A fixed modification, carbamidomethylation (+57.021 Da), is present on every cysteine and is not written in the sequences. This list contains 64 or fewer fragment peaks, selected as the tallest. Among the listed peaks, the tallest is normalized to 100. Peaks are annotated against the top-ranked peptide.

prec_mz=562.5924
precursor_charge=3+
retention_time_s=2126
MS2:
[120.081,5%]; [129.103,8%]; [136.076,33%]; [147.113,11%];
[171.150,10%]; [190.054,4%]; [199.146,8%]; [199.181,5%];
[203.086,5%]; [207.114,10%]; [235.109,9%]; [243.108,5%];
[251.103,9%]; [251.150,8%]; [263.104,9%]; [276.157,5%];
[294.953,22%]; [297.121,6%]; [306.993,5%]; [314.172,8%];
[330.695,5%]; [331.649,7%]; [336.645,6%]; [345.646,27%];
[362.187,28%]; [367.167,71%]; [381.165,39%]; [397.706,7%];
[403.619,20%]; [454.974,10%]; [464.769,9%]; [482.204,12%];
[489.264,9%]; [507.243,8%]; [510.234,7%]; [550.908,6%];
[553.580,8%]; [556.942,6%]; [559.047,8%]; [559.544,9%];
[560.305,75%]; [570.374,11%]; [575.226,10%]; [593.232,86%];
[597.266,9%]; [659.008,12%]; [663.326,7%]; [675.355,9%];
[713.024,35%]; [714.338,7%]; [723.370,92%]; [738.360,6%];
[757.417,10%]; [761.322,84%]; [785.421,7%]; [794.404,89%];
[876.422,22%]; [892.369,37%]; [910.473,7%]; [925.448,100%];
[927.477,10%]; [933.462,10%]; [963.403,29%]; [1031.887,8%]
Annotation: y8 (925.448), y6 (723.370), y7 (794.404), b5 (593.232), b7 (761.322), y5 (560.305), b7++ (381.165), b8 (892.369), imm. Y (136.076), b9 (963.403), y6++ (362.187), b6++ (345.646), b9++ (482.204), y1 (147.113), b5-H2O (575.226), int AY-CO (207.114), y4 (489.264), int AY (235.109), y1-H2O (129.103), y7++ (397.706), b5++ (297.121), b6-H2O++ (336.645), int AM (203.086)
Plausible peptides:
- EDHPNPAMAYANEVK	very high, 99%
Modifications: none
Chemical formula: C72H108N20O25S
Theoretical neutral mass: 1684.7515 Da
Precursor error: +2.3 ppm
Matched intensity: 65%
Bond coverage: 8 of 14
From protein: 5-phosphohydroxy-L-lysine phospho-lyase (PHYKPL, Q8IUZ5)
Position in protein: 180-194
Neutral mass: 1684.755 Da
Residues the ladder does not order: E1-N5, N12-V14

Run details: Source species: Homo sapiens. Digestion: trypsin. Fragmentation method: HCD.